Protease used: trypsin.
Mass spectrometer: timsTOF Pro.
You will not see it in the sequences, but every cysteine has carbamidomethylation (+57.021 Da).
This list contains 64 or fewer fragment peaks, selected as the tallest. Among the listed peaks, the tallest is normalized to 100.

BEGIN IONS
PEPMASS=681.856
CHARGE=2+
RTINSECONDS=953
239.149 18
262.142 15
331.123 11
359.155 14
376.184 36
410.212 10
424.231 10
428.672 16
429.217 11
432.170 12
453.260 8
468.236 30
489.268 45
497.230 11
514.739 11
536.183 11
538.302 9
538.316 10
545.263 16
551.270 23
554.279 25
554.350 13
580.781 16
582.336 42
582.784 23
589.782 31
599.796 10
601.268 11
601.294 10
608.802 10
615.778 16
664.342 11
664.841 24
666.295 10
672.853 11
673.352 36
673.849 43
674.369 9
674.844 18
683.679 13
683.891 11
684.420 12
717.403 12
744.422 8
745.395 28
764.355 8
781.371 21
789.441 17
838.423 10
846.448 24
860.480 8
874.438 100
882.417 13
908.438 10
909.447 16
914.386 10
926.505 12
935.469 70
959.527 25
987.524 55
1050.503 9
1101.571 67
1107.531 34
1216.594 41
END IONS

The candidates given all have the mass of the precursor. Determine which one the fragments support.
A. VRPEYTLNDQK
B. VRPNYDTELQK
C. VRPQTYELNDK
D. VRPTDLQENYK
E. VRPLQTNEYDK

VRPQTYELNDK, option C.

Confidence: secure
Identified fragments: b7 874.438, b9 1101.571, b8 987.524, y4 489.268, b5 582.336, b10 1216.594, y3 376.184, y9 1107.531, b6 745.395, a8 959.527, a7 846.448, y6 781.371, b2-17 239.149, y9-18(2+) 545.263, y2 262.142, y3-17 359.155, y7 882.417, a6 717.403, precursor-18(2+) 672.853, b7-17(2+) 429.217, y8-17(2+) 497.230, b10(2+) 608.802, b10-18(2+) 599.796, y6-17 764.355